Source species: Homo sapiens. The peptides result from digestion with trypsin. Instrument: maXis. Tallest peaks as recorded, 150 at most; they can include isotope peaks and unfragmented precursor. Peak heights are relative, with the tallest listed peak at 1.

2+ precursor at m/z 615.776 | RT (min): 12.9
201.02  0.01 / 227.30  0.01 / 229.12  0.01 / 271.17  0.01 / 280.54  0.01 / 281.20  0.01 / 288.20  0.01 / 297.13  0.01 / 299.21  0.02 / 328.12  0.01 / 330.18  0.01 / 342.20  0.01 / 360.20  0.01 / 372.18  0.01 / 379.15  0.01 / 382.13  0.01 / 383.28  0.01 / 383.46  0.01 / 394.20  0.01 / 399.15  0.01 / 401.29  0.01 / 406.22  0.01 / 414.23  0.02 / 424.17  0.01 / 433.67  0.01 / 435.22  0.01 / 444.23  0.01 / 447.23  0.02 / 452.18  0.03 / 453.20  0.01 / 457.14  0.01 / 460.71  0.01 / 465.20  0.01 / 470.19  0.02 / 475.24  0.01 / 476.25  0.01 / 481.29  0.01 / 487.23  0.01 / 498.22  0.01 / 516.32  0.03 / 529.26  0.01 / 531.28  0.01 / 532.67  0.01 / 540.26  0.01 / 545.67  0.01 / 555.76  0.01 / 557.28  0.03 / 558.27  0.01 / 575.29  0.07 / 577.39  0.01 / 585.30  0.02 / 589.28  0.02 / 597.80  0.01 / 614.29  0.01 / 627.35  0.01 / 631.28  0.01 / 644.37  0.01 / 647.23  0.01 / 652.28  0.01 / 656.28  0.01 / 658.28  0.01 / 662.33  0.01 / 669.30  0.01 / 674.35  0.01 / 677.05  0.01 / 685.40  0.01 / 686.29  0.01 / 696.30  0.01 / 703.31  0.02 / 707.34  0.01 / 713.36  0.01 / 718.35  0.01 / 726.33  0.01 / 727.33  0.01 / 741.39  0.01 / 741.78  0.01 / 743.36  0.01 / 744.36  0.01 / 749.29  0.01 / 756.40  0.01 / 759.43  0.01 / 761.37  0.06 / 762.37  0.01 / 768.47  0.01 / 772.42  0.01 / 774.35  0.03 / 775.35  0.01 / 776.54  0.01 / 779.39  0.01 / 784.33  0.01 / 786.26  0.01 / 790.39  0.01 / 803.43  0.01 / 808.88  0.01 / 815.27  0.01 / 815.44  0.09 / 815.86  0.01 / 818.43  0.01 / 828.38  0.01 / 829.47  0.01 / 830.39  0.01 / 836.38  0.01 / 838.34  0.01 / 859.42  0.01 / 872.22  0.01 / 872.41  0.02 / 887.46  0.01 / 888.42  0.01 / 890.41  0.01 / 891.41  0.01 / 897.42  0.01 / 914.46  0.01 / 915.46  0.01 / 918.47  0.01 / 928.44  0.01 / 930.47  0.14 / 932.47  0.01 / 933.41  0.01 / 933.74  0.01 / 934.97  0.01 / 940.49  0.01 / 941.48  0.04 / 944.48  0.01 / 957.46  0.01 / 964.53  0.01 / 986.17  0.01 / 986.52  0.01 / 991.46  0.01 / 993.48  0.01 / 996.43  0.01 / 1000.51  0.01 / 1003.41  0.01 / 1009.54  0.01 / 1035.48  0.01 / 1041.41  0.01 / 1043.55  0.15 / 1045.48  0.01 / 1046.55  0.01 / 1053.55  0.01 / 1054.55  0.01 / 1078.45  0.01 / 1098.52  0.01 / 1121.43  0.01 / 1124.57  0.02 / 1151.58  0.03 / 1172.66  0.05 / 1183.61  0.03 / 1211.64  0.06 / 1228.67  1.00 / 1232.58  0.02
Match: (-17.03)-QQTEWQSGQR
Reliability: 0.90
Alternative assignments: n/a
Formula: C51H75N17O19 | Backbone bonds with an ion: 6 of 9 | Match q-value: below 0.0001 | Protein match: Apolipoprotein E (APOE, P02649) | Neutral mass: 1229.537 Da | Residues whose order the peaks leave open: Q1-Q2, G8-R10
Marked peaks: 360.20: y3, 372.18: y6-H2O^2, 447.23: y4, 452.18: b4-H2O, 470.19: b4, 487.23: y8-H2O^2, 557.28: y5-H2O, 558.27: y5-NH3, 575.29: y5, 656.28: b5, 743.36: y6-H2O, 744.36: y6-H2O iso1, 761.37: y6, 762.37: y6 iso1, 784.33: b6, 872.41: y7-H2O, 890.41: y7, 891.41: y7 iso1, 991.46: y8
Likely co-fragmented peptide: GKLDGNQDLIR, 2+, precursor 614.83. Ions: 299.21: b3, 401.29: y3, 516.32: y4, 585.30: b6, 713.36: b7, 815.44: y7, 828.38: b8, 930.47: y8, 941.48: b9, 1043.55: y9, 1054.55: b10